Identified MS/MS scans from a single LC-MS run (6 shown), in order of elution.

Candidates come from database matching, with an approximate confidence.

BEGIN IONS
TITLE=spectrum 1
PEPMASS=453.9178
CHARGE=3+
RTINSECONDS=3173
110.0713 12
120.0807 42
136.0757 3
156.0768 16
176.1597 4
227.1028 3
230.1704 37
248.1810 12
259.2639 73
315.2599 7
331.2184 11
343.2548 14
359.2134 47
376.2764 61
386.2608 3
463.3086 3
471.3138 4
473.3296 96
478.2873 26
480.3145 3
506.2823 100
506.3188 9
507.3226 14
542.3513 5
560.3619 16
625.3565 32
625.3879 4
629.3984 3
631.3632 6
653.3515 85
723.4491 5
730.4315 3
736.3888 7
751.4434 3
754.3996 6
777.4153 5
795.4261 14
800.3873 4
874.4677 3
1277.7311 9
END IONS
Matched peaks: y1 = 376.28, y2 = 473.33, y3 = 560.36, b1 = 359.21, b2 = 506.28, b3 = 653.35, b4 = 800.39, y3-H2O = 542.35, b4-CH4SO = 736.39, a1 = 331.22, a2 = 478.29, a3 = 625.36, Imm-F = 120.08, whole tag = 230.17
Possible identities:
1. (+229.16)-EFFM(+15.99)SPK(+229.16) (99%)
Mods: a TMT 6/10/11-plex tag on the N-terminus, oxidation on M4 and a TMT 6/10/11-plex tag on K7
Monoisotopic mass: 1358.7310 Da
Protein's organism: Bacillus subtilis
Order taken from the database: none

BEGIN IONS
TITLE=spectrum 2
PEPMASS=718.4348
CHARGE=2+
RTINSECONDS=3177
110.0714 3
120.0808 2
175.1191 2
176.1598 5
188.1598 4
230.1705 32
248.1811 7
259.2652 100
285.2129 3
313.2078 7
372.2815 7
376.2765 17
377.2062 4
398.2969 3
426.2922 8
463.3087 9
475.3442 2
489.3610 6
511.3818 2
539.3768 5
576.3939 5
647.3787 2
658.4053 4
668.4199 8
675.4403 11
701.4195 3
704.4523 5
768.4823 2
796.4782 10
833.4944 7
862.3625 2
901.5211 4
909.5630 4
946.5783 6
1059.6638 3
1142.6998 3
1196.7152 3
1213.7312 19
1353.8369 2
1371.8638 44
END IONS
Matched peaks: y1 = 376.28, y2 = 463.31, y3 = 576.39, y4 = 704.45, y5 = 833.49, y6 = 946.58, y7 = 1059.66, b1 = 377.21, b2-CH4SO = 426.29, b3-CH4SO = 539.38, b4-CH4SO = 668.42, b5-CH4SO = 796.48, b6-CH4SO = 909.56, whole tag = 230.17
Possible identities:
1. (+229.16)-M(+15.99)IIEQISK(+229.16) (90%)
Mods: a TMT 6/10/11-plex tag on the N-terminus, oxidation on M1 and a TMT 6/10/11-plex tag on K8
Monoisotopic mass: 1434.8522 Da
Protein's organism: Bacillus subtilis
Order taken from the database: none

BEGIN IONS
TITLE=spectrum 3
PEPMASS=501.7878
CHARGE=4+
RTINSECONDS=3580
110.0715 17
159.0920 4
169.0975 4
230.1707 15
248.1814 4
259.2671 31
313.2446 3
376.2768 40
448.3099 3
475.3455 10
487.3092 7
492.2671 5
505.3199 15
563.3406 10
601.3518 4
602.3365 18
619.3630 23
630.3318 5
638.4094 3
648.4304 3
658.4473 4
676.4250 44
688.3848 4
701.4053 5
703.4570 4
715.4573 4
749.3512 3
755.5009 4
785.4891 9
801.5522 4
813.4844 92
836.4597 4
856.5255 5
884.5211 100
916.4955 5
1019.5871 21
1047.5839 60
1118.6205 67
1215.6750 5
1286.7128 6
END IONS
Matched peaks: y1 = 376.28, y2 = 505.32, y3 = 619.36, b3 = 563.34, b4 = 676.43, b5 = 813.48, b6 = 884.52, b7 = 1047.58, b8 = 1118.62, b9 = 1215.68, b10 = 1286.71, y2-H2O = 487.31, y3-H2O = 601.35, y3-NH3 = 602.34, y4-NH3 = 701.41, a4 = 648.43, a5 = 785.49, a6 = 856.53, a7 = 1019.59, int(AP) = 169.10, Imm-H = 110.07, whole tag = 230.17
Possible identities:
1. (+229.16)-IGYLHAYAPAVNEK(+229.16) (99%)
Mods: a TMT 6/10/11-plex tag on the N-terminus and a TMT 6/10/11-plex tag on K14
Monoisotopic mass: 2003.1246 Da
Protein's organism: Bacillus subtilis
Order taken from the database: I1-Y3

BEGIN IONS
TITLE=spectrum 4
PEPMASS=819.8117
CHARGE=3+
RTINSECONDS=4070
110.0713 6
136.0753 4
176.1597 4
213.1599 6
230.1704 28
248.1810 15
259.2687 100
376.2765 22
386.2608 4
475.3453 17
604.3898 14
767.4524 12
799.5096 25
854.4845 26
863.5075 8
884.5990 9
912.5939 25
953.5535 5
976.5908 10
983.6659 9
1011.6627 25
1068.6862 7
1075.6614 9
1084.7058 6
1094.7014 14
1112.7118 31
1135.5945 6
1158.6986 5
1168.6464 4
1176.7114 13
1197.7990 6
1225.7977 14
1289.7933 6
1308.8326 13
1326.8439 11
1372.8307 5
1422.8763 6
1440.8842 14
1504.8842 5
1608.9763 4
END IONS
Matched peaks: y1 = 376.28, y2 = 475.35, y3 = 604.39, y4 = 767.45, y5 = 854.48, y6 = 953.55, y8 = 1168.65, b3 = 863.51, b4 = 976.59, b5 = 1075.66, b6 = 1176.71, b7 = 1289.79, b9 = 1504.88, b3-CH4SO = 799.51, b4-CH4SO = 912.59, b5-CH4SO = 1011.66, b6-CH4SO = 1112.71, b6-H2O = 1158.70, b7-CH4SO = 1225.80, b8-CH4SO = 1326.84, b8-H2O = 1372.83, b9-CH4SO = 1440.88, Imm-Y = 136.08, whole tag = 230.17
Possible identities:
1. (+229.16)-M(+15.99)K(+229.16)EIVTLTNVSYEVK(+229.16) (99%)
Mods: a TMT 6/10/11-plex tag on the N-terminus, oxidation on M1, a TMT 6/10/11-plex tag on K2 and a TMT 6/10/11-plex tag on K15
Monoisotopic mass: 2456.4169 Da
Protein's organism: Bacillus subtilis
Order taken from the database: M1-E3, T8-N9

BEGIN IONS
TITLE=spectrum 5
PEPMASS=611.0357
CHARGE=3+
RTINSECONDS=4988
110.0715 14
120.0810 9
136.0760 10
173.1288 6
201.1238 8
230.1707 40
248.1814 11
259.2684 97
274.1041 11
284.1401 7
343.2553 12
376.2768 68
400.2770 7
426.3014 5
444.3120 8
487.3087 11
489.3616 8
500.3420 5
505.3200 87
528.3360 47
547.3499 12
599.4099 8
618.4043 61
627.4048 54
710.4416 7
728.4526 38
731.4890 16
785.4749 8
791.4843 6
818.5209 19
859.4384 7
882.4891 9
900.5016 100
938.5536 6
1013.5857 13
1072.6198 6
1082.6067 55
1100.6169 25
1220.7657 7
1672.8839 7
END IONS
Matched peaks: y1 = 376.28, y2 = 505.32, y3 = 618.40, y4 = 731.49, y5 = 818.52, b1 = 343.26, b2 = 400.28, b3 = 528.34, b4 = 627.40, b5 = 728.45, b6 = 785.47, b7 = 900.50, b8 = 1013.59, b9 = 1100.62, y2-H2O = 487.31, b5-H2O = 710.44, b7-H2O = 882.49, b9-H2O = 1082.61, a3 = 500.34, a4 = 599.41, a9 = 1072.62, int(VT-CO) = 173.13, int(VT) = 201.12, int(TGD) = 274.10, whole tag = 230.17
Possible identities:
1. (+229.16)-LGQVTGDLSLIEK(+229.16) (99%)
Mods: a TMT 6/10/11-plex tag on the N-terminus and a TMT 6/10/11-plex tag on K13
Monoisotopic mass: 1830.0868 Da
Protein's organism: Bacillus subtilis
Order taken from the database: none

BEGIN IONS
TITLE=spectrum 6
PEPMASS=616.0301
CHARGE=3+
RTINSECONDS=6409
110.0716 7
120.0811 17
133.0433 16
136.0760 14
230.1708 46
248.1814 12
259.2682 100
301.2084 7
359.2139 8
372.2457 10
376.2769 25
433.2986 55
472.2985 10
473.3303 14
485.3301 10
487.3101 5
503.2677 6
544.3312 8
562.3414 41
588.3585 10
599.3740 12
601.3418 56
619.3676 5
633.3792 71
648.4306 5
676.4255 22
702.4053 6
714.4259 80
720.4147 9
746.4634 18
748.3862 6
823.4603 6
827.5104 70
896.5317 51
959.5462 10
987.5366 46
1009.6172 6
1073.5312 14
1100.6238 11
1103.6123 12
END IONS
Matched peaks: y1 = 376.28, y2 = 433.30, y3 = 562.34, y4 = 633.38, y5 = 746.46, b1 = 359.21, b2 = 472.30, b3 = 601.34, b4 = 714.43, b5 = 827.51, b6 = 987.54, b7 = 1100.62, y3-H2O = 544.33, a6 = 959.55, Imm-C(cam) = 133.04, whole tag = 230.17
Possible identities:
1. (+229.16)-ELEILC(+57.02)LIAEGK(+229.16) (99%)
Mods: a TMT 6/10/11-plex tag on the N-terminus, carbamidomethylation on C6 and a TMT 6/10/11-plex tag on K12
Monoisotopic mass: 1845.0687 Da
Protein's organism: Bacillus subtilis
Order taken from the database: none

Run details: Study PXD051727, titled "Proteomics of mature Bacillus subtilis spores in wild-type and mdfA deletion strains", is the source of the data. The sample analysed here came from Bacillus subtilis PY79. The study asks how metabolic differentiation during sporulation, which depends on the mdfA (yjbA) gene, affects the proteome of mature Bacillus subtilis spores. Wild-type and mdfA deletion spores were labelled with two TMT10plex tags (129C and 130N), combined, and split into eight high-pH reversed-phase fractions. Experimental condition: strain: PY79; material: mature spores; extract: high pH reversed-phase peptide fraction; fraction: 5. Proteins were subjected to digestion with trypsin. The experiment used Orbitrap Fusion as its mass spectrometer.